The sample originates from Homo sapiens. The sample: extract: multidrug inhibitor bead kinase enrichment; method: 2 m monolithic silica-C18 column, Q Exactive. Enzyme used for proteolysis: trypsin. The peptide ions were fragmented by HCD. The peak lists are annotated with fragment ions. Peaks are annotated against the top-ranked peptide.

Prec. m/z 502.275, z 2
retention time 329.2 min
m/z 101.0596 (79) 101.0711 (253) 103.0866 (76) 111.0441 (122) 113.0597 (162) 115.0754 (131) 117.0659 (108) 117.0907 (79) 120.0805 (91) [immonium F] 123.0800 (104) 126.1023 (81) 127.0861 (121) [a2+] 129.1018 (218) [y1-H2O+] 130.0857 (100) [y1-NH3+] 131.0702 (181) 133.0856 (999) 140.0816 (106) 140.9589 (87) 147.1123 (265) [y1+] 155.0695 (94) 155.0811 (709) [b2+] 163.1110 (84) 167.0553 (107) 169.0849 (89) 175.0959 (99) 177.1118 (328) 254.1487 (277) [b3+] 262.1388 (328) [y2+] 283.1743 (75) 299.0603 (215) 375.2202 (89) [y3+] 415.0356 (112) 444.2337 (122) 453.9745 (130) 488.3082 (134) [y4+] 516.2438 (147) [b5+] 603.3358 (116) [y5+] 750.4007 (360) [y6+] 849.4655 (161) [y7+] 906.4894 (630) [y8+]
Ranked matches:
#1 PGVFDLIN(deam)K [99%]
Modified residues: deamidation on N8
Explained intensity: 48%
Source protein: Enoyl-CoA delta isomerase 2 (ECI2, O75521)
Position in protein: 82-90
Neutral mass: 1002.535 Da